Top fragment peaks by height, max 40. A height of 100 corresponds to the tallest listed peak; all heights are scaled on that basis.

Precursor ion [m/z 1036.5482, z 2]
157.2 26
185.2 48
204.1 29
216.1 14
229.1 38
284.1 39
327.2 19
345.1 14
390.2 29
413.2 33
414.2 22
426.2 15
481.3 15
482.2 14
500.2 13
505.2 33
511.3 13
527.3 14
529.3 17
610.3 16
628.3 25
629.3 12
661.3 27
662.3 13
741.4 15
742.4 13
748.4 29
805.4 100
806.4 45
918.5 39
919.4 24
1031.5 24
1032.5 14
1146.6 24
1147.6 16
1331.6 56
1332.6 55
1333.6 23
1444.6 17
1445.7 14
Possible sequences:
- AIVESQIGQDLLGSGVDSVGK - 99%
Modified residues: none
Chemical formula: C88H150N24O33
Theoretical neutral mass: 2071.0797 Da
Precursor error: +1.0 ppm
Backbone bonds with an ion: 15 of 20
Protein match: Peptidase M16C associated (Tery_1179, Q116N7)
Protein positions: 331-351
Protein's organism: Trichodesmium erythraeum
Order not shown by the fragments: A1-I2, G8-Q9, G15-V16, S18-V19, G20-K21
Annotation:
| m/z | ion |
|---|---|
| 805.4 | y9 |
| 1331.6 | y14 |
| 1332.6 | y14 iso1 |
| 185.2 | b2 |
| 806.4 | y9 iso1 |
| 918.5 | y10 |
| 284.1 | b3 |
| 505.2 | y5 |
| 413.2 | b4 |
| 748.4 | y8 |
| 204.1 | y2 |
| 390.2 | y4 |
| 661.3 | y7 |
| 157.2 | a2 |
| 628.3 | b6 |
| 1146.6 | y12 |
| 1031.5 | y11 |
| 919.4 | y10 iso1 |
| 1444.6 | y15 |
| 610.3 | b6-H2O |
| 1147.6 | y12 iso1 |
| 741.4 | b7 |
| 1445.7 | y15 iso1 |
| 1032.5 | y11 iso1 |
| 662.3 | y7 iso1 |
| 500.2 | b5 |
| 629.3 | b6 iso1 |

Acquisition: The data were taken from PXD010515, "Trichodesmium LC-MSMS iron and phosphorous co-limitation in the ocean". Organism: Trichodesmium erythraeum IMS101. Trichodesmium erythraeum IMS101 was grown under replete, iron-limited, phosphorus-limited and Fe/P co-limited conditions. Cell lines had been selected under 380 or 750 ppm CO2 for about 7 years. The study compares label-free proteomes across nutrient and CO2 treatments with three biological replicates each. Sample details: strain: IMS101. The protease here was trypsin. MS instrument: Orbitrap Fusion. Expect fragment mass errors of up to 0.5 m/z.